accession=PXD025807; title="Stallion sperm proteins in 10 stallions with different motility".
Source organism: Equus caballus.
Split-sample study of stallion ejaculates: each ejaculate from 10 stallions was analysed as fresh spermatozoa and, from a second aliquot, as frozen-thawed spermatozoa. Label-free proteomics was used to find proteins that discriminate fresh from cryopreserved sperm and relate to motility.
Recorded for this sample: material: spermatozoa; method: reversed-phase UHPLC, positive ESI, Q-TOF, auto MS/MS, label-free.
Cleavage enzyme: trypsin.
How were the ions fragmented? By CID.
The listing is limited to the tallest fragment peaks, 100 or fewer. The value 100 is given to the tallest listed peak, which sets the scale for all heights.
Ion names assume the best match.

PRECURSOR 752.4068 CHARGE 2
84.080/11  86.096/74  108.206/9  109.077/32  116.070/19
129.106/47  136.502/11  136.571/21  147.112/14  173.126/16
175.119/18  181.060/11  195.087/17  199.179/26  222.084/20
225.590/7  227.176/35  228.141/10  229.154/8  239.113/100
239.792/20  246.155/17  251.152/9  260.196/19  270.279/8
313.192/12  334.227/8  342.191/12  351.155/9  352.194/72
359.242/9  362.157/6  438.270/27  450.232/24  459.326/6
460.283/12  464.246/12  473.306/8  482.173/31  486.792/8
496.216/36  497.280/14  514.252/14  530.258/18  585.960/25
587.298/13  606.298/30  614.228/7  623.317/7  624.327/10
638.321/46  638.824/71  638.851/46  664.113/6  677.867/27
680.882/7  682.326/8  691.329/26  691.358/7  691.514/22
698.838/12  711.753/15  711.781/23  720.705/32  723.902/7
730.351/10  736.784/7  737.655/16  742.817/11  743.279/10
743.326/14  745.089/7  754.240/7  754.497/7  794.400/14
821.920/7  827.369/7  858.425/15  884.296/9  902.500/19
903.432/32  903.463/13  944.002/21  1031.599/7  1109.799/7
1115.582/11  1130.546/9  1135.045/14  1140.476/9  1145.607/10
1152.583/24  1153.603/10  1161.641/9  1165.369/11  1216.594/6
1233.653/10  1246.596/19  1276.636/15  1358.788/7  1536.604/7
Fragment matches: 84.080 -> imm. K-NH3; 86.096 -> imm. L/I; 147.112 -> y(1); 239.113 -> b(2); 260.196 -> y(2); 352.194 -> b(3); 473.306 -> y(5); 903.432 -> b(8); 1152.583 -> y(11)
Match: THLPGFVEQAAALK, carrying a sodium ion in place of a proton (+21.982 Da) at an undetermined site
Chance of being right: 90%